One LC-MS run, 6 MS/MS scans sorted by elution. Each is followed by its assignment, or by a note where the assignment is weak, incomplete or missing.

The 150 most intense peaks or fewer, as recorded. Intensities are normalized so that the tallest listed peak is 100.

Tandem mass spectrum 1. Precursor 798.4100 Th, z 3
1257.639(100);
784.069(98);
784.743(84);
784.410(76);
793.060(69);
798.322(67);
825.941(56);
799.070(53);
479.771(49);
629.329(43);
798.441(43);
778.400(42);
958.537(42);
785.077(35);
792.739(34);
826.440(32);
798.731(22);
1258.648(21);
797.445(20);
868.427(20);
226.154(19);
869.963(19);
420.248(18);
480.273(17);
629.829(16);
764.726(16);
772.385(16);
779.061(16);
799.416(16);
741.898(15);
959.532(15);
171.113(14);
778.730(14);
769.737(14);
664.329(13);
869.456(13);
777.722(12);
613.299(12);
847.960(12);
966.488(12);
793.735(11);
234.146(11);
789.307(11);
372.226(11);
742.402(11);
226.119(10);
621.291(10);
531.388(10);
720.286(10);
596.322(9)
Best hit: [+43.0058]-TPDGNKSPAPKPSDLRPGDVSSK (strong, 90%)
PTMs: carbamylation on the N-terminus
Calculated mass: 2392.1983 Da
Bond coverage: 7 of 22
Organism: Homo sapiens
Measured neutral mass: 2392.208 Da
Order taken from the database: T1-K6, P8-A9, P10-K11, P12-D14, L15-D19, V20-S21, S22-K23
Peak annotations: int(PK) 226.154, y2 234.146, y4 420.248, y9^2 479.771, y9^2 M+1 480.273, y12^2 629.329, y12^2 M+1 629.829, y14^2 741.898, y14^2 M+1 742.402, precursor-17^3 792.739, y16^2 825.941, y16^2 M+1 826.440, y17^2 869.456, y17^2 M+1 869.963, y9 958.537, y9 M+1 959.532, y12 1257.639, y12 M+1 1258.648

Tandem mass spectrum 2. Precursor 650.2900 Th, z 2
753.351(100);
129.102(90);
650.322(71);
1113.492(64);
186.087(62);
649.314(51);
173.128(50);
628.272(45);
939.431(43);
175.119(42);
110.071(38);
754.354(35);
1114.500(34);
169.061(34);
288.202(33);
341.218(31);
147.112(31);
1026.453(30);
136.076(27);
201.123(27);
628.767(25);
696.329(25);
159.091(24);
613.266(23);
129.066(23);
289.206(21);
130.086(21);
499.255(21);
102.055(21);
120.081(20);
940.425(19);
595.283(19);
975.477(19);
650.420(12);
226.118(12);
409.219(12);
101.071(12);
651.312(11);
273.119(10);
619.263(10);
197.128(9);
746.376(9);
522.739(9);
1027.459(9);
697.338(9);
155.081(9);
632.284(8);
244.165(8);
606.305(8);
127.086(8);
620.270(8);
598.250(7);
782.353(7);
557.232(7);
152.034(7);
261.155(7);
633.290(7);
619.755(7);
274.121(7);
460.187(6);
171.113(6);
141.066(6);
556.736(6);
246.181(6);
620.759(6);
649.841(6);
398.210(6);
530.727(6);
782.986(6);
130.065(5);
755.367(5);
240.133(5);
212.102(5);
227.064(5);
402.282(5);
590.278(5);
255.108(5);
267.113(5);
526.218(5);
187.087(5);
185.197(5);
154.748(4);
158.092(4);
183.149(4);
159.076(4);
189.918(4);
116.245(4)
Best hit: GQSSWGTGESFR via the M+1 peak (strong, 90%)
PTMs: none
Calculated mass: 1297.5687 Da
Bond coverage: 8 of 11
Organism: Homo sapiens
Measured neutral mass: 1298.565 Da (M+1 peak)
Order taken from the database: G1-Q2, G8-E9, S10-F11
Peak annotations: Q immonium 101.071, E immonium 102.055, F immonium 120.081, a2 158.092, W immonium 159.091, b2-17 169.061, y1 175.119, b2 186.087, b3-18 255.108, b3 273.119, y3 409.219, y5 595.283, y6 696.329, y6 M+1 697.338, y7 753.351, y7 M+1 754.354, y8 939.431, y9 1026.453, y9 M+1 1027.459, y10 1113.492, y10 M+1 1114.500

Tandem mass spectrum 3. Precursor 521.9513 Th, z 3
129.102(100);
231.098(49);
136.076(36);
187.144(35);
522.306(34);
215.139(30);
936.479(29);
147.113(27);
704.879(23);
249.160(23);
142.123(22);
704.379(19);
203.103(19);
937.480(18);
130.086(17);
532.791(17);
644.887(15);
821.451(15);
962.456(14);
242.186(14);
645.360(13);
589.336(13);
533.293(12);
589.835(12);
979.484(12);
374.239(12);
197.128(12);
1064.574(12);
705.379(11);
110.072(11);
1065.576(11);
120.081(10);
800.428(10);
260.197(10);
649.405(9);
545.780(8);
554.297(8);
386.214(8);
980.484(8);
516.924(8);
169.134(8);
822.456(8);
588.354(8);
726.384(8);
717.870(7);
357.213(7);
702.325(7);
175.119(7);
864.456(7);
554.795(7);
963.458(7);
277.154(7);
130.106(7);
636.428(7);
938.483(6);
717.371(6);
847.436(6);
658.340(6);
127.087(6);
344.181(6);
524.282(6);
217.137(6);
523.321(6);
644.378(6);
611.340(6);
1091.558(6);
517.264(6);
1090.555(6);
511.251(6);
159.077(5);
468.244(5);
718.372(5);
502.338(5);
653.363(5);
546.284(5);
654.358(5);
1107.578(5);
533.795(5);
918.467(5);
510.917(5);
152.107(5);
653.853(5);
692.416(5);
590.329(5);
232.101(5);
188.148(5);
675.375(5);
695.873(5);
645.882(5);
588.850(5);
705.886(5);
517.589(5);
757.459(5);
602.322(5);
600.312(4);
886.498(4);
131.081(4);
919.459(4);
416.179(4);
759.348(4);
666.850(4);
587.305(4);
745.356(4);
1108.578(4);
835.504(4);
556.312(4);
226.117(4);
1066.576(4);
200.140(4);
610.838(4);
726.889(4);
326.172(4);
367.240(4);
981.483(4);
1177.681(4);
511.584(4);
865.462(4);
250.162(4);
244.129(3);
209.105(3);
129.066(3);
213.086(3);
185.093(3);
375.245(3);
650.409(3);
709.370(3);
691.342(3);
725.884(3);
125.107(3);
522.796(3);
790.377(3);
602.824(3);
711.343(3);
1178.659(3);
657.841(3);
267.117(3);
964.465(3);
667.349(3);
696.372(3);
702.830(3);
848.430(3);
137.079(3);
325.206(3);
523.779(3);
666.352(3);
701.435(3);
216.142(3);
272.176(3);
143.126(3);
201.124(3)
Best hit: [+43.0058]-ITEIKDGDFKNLK (strong, 90%); ITEIK[+43.0058]DGDFKNLK (very weak, 10%)
Same sequence; the site is what is uncertain.
PTMs: carbamylation on the N-terminus
Calculated mass: 1562.8304 Da
Bond coverage: 11 of 12
Organism: Homo sapiens
Measured neutral mass: 1562.832 Da
Order taken from the database: G7-D8
Peak annotations (best match): F immonium 120.081, a1 129.102, y1-17 130.086, a1 M+1 130.106, y1 147.113, y2-18 242.186, y2 260.197, y5^2 325.206, int(TEI-18) 326.172, int(TEI) 344.181, y3-17 357.213, y3 374.239, y3 M+1 375.245, int(KDGD) 416.179, y4 502.338, y9-17^2 524.282, y9^2 532.791, y9^2 M+1 533.293, y9^2 M+2 533.795, y10^2 589.336, y10^2 M+1 589.835, b5-17 611.340, y5 649.405, y5 M+1 650.409, y11^2 653.853, y11^2 M+1 654.358, y12^2 704.379, y12^2 M+1 704.879, y12^2 M+2 705.379, y12^2 M+3 705.886, b12^2 709.370, y7 821.451, y7 M+1 822.456, y8-18 918.467, y8-17 919.459, y8 936.479, y8 M+1 937.480, y8 M+2 938.483, y9 1064.574, y9 M+1 1065.576, y9 M+2 1066.576

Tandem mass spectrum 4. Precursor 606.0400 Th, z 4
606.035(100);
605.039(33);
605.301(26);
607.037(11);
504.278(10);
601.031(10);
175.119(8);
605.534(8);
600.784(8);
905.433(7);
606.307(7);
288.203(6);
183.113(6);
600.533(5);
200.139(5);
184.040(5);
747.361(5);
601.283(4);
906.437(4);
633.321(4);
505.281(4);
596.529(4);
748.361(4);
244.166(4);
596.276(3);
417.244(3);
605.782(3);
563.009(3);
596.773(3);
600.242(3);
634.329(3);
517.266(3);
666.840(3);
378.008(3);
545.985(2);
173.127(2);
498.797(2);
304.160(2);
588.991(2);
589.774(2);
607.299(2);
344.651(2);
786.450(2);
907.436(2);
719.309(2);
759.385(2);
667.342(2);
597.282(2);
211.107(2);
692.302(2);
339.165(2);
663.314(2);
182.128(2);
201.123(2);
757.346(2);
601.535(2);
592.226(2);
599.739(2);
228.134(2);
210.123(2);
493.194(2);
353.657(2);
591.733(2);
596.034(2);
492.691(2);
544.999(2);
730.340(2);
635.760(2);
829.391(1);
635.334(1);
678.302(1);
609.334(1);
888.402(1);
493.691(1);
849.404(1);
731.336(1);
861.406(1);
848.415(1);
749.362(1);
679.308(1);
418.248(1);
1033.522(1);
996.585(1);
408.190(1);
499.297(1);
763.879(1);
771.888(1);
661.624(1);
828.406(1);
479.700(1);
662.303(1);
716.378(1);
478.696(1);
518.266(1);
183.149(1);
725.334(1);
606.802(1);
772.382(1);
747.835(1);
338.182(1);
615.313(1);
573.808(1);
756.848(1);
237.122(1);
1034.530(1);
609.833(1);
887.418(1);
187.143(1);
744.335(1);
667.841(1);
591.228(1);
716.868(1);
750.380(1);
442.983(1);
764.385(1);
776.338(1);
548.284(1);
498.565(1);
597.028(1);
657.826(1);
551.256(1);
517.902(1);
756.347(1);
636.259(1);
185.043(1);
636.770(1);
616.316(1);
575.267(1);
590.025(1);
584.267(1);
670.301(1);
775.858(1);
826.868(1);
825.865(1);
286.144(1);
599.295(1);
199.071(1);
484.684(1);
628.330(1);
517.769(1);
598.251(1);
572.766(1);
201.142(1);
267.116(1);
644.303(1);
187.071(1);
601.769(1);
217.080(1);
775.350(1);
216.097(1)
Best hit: [+43.0058]-Q[+0.9840]VQSLTC[+57.0215]EVDALKGTNESLER (weak, 50%); [+43.0058]-QVQ[+0.9840]SLTC[+57.0215]EVDALKGTNESLER (very weak, 25%); [+43.0058]-QVQSLTC[+57.0215]EVDALKGTNESLER via the M+1 peak (very weak, 15%)
Organism: Homo sapiens
Measured neutral mass: 2420.131 Da
Peak annotations (best match): y1 175.119, y2 304.160, y3 417.244, y3 M+1 418.248, y4 504.278, y4 M+1 505.281, y9^2 517.266, y9^2 M+1 517.769, y10^2 573.808, y11^2 609.334, y11^2 M+1 609.833, y5-18 615.313, y5-18 M+1 616.316, y5 633.321, y5 M+1 634.329, y5 M+2 635.334, y12-18^2 657.826, y12^2 666.840, y12^2 M+1 667.342, y12^2 M+2 667.841, y13^2 716.378, y6-17 730.340, y6 747.361, y6 M+1 748.361, y6 M+2 749.362, y20^3 750.380, y14-18^2 771.888, b15-17^2 829.391, y7 848.415, y8-18 887.418, y8-17 888.402, y8 905.433, y8 M+1 906.437, y8 M+2 907.436, y9 1033.522, y9 M+1 1034.530

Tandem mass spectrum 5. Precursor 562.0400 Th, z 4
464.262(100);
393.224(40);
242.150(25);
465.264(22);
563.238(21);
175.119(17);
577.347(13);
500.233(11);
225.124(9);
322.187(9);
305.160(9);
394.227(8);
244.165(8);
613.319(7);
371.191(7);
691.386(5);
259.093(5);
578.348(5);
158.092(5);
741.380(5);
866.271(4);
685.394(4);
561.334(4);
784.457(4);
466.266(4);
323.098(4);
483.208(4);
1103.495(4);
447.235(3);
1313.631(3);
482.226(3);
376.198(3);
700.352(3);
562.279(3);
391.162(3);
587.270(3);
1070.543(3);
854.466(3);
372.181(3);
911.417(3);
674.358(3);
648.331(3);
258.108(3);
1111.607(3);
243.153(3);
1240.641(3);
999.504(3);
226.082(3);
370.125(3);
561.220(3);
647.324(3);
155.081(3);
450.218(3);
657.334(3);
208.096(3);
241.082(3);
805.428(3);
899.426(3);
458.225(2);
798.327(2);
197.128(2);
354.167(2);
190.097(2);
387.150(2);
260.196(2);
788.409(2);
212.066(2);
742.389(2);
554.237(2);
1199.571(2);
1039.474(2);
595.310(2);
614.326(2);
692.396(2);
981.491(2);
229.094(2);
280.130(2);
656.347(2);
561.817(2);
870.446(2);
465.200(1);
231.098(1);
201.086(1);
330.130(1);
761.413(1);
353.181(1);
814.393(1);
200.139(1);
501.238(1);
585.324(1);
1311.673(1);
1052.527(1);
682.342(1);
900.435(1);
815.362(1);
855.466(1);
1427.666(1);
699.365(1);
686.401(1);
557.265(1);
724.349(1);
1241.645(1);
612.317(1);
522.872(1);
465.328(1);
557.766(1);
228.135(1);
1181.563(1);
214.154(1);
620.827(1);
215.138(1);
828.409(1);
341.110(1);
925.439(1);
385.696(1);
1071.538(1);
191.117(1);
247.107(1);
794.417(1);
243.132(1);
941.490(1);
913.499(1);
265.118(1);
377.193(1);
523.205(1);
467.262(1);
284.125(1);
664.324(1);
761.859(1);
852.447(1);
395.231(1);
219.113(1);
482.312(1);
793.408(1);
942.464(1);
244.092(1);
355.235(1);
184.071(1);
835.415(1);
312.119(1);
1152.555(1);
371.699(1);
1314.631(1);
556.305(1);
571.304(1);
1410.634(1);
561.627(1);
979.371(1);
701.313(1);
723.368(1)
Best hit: LQEEIQLKEEAENNLAAFR (very strong, 99%)
PTMs: none
Calculated mass: 2244.1386 Da
Bond coverage: 16 of 18
Organism: Homo sapiens
Measured neutral mass: 2244.131 Da
Order taken from the database: L1-Q2, K8-E9
Peak annotations: y1-17 158.092, y1 175.119, int(AF-28) 191.117, int(NL-28) 200.139, int(EA) 201.086, a2 214.154, int(EI-28) 215.138, int(AF) 219.113, b2-17 225.124, int(EN-18) 226.082, int(NL) 228.135, int(NN) 229.094, int(EE-28) 231.098, int(EE-18) 241.082, b2 242.150, int(EI) 243.132, b2 M+1 243.153, int(EN) 244.092, int(QE) 258.108, int(EE) 259.093, y2-17 305.160, int(EEA-18) 312.119, y2 322.187, int(EEA) 330.130, b3-18 353.181, b3-17 354.167, int(IQL) 355.235, b3 371.191, y3-17 376.198, int(QEE) 387.150, y3 393.224, y3 M+1 394.227, y3 M+2 395.231, y4-17 447.235, int(KEEA) 458.225, y4 464.262, y4 M+1 465.264, y4 M+2 466.266, b4-18 482.226, b4-17 483.208, b4 500.233, b4 M+1 501.238, b9^2 556.305, y5 577.347, y5 M+1 578.348, a5 585.324, b5-18 595.310, b10-17^2 612.317, b5 613.319, b5 M+1 614.326, b10^2 620.827, b11^2 656.347, y6-17 674.358, y6 691.386, b6-18 723.368, b6-17 724.349, b6 741.380, b6 M+1 742.389, y7-17 788.409, y7 805.428, b7 854.466, b7 M+1 855.466, b9 1111.607, b10 1240.641, b10 M+1 1241.645, b11 1311.673

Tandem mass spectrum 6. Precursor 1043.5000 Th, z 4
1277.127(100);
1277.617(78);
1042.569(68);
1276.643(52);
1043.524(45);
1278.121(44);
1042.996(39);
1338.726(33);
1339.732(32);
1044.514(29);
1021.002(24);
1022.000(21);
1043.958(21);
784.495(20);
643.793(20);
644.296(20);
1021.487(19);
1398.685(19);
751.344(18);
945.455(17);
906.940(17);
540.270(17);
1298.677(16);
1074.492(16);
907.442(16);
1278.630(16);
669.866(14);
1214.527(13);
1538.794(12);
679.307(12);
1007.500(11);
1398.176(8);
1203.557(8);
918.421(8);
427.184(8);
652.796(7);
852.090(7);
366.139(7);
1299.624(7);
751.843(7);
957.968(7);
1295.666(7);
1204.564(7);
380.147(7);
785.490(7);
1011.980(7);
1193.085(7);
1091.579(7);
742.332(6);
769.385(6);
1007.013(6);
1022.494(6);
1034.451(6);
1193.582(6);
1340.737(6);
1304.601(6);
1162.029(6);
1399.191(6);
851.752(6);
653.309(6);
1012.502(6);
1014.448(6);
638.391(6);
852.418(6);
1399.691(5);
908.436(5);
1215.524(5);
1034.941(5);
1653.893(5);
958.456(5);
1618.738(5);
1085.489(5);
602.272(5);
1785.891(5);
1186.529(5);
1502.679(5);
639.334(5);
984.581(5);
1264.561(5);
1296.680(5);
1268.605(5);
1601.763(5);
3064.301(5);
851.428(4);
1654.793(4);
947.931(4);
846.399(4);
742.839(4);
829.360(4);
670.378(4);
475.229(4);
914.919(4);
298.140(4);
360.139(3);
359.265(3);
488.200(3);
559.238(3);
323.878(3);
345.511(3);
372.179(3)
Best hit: TEEQKTEVEETAGSVPAEELVEMDAEPQEAEPAKELVK via the M+1 peak (strong, 90%)
PTMs: none
Calculated mass: 4168.9733 Da
Bond coverage: 16 of 37
Organism: Homo sapiens
Measured neutral mass: 4169.971 Da (M+1 peak)
Order taken from the database: T1-E3, K5-E7, G13-V15, P16-E18, E19-L20, V21-D24, A25-E26, P27-E29, A30-E31, P32-E35, L36-K38
Peak annotations: int(PAE) 298.140, y3 359.265, b3 360.139, int(EEL) 372.179, int(PAEE) 427.184, b4 488.200, int(PAEEL) 540.270, b10^2 602.272, int(PAKELV) 638.391, int(PAEELV) 639.334, b11-18^2 643.793, b11-18^2 M+1 644.296, b11^2 652.796, y12^2 669.866, b12-18^2 679.307, b14-18^2 751.344, b14-18^2 M+1 751.843, y7 784.495, b7-17 829.360, b7 846.399, y23^3 851.428, b8 945.455, b18^2 958.456, y9 984.581, y18^2 1007.013, b19-17^2 1014.448, b9 1074.492, b10-17 1186.529, b10 1203.557, b10 M+1 1204.564, y23^2 1276.643, b11 1304.601, y12 1338.726, y12 M+1 1339.732, y12 M+2 1340.737, y26^2 1398.176, y26^2 M+1 1398.685, y26^2 M+2 1399.191, y26^2 M+3 1399.691, b14-17 1502.679, y14 1538.794, b15 1618.738

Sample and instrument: Sample origin: Homo sapiens. Sample conditions: material: saphenous vein tissue; clinical group: varicose vein; extract: 4 M guanidine hydrochloride extract. Enzyme used for proteolysis: trypsin. Fragmented using HCD.